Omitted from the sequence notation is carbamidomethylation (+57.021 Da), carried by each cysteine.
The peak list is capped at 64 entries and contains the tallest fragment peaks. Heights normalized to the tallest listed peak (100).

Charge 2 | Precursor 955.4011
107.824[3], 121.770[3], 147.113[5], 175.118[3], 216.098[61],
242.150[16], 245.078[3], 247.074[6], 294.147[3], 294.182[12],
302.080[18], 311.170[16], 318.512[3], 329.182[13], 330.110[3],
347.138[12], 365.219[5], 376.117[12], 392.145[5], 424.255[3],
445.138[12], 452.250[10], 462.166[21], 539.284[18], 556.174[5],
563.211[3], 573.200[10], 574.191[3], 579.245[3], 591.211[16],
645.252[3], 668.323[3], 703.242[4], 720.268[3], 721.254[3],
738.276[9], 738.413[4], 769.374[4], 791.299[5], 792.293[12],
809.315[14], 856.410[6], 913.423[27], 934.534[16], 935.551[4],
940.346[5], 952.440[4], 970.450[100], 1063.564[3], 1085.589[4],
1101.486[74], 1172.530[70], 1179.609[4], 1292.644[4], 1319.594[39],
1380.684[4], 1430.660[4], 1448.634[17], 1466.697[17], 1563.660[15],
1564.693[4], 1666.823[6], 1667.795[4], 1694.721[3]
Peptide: TNMDEFAMGGSTESSAFK
ID confidence: 99%
Also possible: n/a
Mass error: +0.3 ppm; Explained intensity: 78%; Protein match: Glutamyl-tRNA(Gln) amidotransferase subunit A (gatA, A0A3Q8C8M1); Species: Liquorilactobacillus hordei; Observed mass: 1908.788 Da; Order not fixed by the main ion series: T1-N2
What each peak is:
107.824[3] n/a, 121.770[3] n/a, 147.113[5] y1, 175.118[3] n/a, 216.098[61] b2,
242.150[16] n/a, 245.078[3] internal DE, 247.074[6] internal MD, 294.147[3] n/a, 294.182[12] y2,
302.080[18] n/a, 311.170[16] n/a, 318.512[3] n/a, 329.182[13] n/a, 330.110[3] b3-NH3,
347.138[12] b3, 365.219[5] y3, 376.117[12] internal MDE, 392.145[5] internal DEF, 424.255[3] n/a,
445.138[12] b4-NH3, 452.250[10] y4, 462.166[21] b4, 539.284[18] y5, 556.174[5] n/a,
563.211[3] a5, 573.200[10] b5-H2O, 574.191[3] n/a, 579.245[3] n/a, 591.211[16] b5,
645.252[3] n/a, 668.323[3] y6, 703.242[4] n/a, 720.268[3] b6-H2O, 721.254[3] b6-NH3,
738.276[9] b6, 738.413[4] n/a, 769.374[4] y7, 791.299[5] b7-H2O, 792.293[12] b7-NH3,
809.315[14] b7, 856.410[6] y8, 913.423[27] y9, 934.534[16] n/a, 935.551[4] n/a,
940.346[5] b8, 952.440[4] y10-H2O, 970.450[100] y10, 1063.564[3] n/a, 1085.589[4] n/a,
1101.486[74] y11, 1172.530[70] y12, 1179.609[4] n/a, 1292.644[4] n/a, 1319.594[39] y13,
1380.684[4] n/a, 1430.660[4] n/a, 1448.634[17] y14, 1466.697[17] n/a, 1563.660[15] y15,
1564.693[4] n/a, 1666.823[6] n/a, 1667.795[4] n/a, 1694.721[3] y16

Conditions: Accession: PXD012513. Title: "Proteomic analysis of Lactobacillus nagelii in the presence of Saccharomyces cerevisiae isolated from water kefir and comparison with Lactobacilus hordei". Experimental condition: organism: Liquorilactobacillus hordei; strain: TMW 1.1822; material: whole culture cells; treatment: none (single culture); time: 10 hour; medium: water kefir medium. Digestion protease: trypsin. Spectra were recorded on Q Exactive HF using HCD fragmentation.